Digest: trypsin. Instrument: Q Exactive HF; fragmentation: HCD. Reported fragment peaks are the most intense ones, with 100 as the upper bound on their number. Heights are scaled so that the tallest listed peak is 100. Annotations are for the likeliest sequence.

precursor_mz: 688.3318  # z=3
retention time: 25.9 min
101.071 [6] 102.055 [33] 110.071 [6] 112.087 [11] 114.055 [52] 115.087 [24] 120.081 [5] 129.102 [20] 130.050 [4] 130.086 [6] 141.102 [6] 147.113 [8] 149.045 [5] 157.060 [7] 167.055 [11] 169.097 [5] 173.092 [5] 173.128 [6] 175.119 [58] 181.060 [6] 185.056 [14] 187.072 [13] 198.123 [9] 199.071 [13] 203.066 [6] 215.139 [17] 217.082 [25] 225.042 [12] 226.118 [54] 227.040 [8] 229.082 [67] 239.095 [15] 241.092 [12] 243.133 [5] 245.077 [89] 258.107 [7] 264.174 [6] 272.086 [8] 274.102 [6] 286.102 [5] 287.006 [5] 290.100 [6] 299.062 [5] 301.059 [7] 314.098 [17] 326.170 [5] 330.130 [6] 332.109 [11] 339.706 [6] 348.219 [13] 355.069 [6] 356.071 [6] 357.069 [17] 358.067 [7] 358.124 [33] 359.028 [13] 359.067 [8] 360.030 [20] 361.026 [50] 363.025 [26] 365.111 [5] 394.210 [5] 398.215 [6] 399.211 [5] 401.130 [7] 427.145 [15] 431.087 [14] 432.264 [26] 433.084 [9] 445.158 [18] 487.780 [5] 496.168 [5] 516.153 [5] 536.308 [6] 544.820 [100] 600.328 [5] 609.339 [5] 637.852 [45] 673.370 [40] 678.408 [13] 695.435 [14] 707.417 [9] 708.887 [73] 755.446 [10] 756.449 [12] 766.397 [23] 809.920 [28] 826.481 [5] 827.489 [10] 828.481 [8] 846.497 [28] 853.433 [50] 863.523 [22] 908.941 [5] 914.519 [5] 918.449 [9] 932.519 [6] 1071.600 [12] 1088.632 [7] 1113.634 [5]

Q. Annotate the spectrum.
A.
m/z 544.820: y10++
m/z 245.077: internal-DE
m/z 708.887: y14++
m/z 229.082: b2
m/z 175.119: y1
m/z 226.118: internal-PQ
m/z 114.055: b1
m/z 853.433: y17++
m/z 637.852: y12++
m/z 673.370: y13++
m/z 102.055: immonium E
m/z 358.124: b3
m/z 809.920: y16++
m/z 846.497: y8-NH3
m/z 432.264: y8++
m/z 217.082: internal-ES
m/z 766.397: y15++
m/z 863.523: y8
m/z 445.158: b4
m/z 314.098: internal-DES-H2O
m/z 427.145: b4-H2O
m/z 185.056: internal-SD-H2O
m/z 695.435: y6
m/z 187.072: internal-DA
m/z 199.071: internal-ES-H2O
m/z 348.219: y6++
m/z 678.408: y6-NH3
m/z 1071.600: y10-NH3
m/z 112.087: immonium R-NH3
m/z 332.109: internal-DES
m/z 198.123: internal-PQ-CO
m/z 272.086: internal-SSD-H2O
m/z 258.107: internal-DAA
m/z 1088.632: y10
m/z 274.102: internal-SDA
m/z 290.100: internal-SSD
m/z 339.706: y6-NH3++
m/z 203.066: internal-SD
m/z 330.130: a3
m/z 141.102: internal-PA-CO
m/z 264.174: y4++
m/z 101.071: immonium Q
m/z 536.308: y10-NH3++
m/z 169.097: internal-PA
m/z 487.780: y9-NH3++
m/z 609.339: y11++
m/z 394.210: internal-PQPA

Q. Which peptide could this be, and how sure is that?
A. [+42.0106]-ADESSDAAGEPQPAPAPVRR - 99%

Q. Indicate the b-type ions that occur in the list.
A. b1, b2, b3 and b4.

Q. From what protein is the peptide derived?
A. Troponin I, cardiac muscle (Tnni3, P48787), residues 2 to 21.

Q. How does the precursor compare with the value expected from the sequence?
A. Calculated m/z 688.3311 implies an error of +1.0 ppm.